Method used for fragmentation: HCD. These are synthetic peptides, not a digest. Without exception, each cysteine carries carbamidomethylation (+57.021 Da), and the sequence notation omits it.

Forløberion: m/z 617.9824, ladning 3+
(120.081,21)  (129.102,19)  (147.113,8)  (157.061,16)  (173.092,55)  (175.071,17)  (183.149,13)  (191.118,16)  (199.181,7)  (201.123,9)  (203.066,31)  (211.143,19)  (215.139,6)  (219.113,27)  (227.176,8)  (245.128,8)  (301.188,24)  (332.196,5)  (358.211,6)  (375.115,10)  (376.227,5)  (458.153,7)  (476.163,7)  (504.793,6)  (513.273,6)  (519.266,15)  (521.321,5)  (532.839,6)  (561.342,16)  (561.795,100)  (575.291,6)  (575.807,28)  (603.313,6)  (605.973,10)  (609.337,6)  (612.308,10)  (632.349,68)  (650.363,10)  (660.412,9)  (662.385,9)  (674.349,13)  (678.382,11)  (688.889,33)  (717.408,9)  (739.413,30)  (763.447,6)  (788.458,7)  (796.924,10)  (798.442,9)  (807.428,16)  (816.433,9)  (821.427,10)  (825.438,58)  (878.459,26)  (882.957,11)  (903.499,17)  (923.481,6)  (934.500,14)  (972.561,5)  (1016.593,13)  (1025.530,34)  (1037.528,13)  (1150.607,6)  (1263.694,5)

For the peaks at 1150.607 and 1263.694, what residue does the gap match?
The gap equals 113.087 and corresponds to leucine or isoleucine (L/I), which has a residue mass of 113.084.

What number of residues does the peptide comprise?
The peptide has 16 residues.

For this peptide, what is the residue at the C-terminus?
Arginine, written R.

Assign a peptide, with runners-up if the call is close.
SDGDTILLNCLEAFKR
Certainty: confident
Close rivals: none

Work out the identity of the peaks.
- 120.08: imm(F)
- 175.07: a2
- 191.12: internal AF-28
- 199.18: internal IL-28
- 203.07: b2
- 215.14: internal TI
- 219.11: internal AF
- 227.18: internal IL
- 375.12: b4
- 458.15: b5-18
- 476.16: b5
- 519.27: y8^2
- 521.32: y4
- 575.81: y9^2
- 612.31: parent-17^3
- 632.35: y10^2
- 650.36: y5
- 688.89: y11^2
- 739.41: y12^2
- 763.45: y6
- 796.92: y13^2
- 816.43: y14-18^2
- 825.44: y14^2
- 882.96: y15^2
- 923.48: y7
- 1037.53: y8
- 1150.61: y9
- 1263.69: y10